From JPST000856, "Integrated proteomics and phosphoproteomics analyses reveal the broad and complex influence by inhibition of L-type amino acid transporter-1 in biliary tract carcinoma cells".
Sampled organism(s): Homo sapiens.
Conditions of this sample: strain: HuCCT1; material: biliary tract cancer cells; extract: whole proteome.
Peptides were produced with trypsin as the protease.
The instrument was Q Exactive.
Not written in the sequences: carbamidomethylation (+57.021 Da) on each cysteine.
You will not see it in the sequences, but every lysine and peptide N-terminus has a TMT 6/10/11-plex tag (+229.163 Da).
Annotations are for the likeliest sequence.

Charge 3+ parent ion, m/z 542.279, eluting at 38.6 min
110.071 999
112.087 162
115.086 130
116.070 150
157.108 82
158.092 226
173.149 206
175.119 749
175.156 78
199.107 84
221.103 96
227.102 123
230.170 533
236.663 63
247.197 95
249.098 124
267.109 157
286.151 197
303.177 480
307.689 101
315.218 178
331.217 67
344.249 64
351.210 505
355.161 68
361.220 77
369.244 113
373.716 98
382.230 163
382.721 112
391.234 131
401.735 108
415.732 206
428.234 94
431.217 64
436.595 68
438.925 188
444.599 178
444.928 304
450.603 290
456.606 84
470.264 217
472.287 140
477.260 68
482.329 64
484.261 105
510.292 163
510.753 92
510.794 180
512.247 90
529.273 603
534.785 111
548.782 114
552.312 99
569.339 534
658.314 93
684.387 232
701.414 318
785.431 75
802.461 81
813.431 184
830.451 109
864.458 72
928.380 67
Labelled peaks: y1 175.119, y2 303.177, y4 529.273, y5 658.314, b4 701.414, b4 2+ 351.210, b5 830.451, b5 2+ 415.732, b6 2+ 484.261, b7 2+ 548.782, y1-H2O 157.108, y1-NH3 158.092, y2-NH3 286.151, y4-NH3 512.247, b2-NH3 482.329, b4-NH3 684.387, b5-NH3 813.431, a5 802.461, internal EP-CO 199.107, internal EP 227.102, internal EH-H2O 249.098, internal EH 267.109, internal PEQ 355.161, immonium H 110.071, immonium R-NH3 112.087, cleaved tag 230.170
Interpretation: RLSDEHEPEQR (near certain)
Calculated mass: 1623.8168 Da
Intensity explained: 57%
Bonds covered: 6 of 10
Protein: Lariat debranching enzyme (DBR1, Q9UK59)
Position in protein: 512-522
Species: Homo sapiens
Observed mass: 1623.815 Da
Stretches of unproven order: R1-D4, P8-E9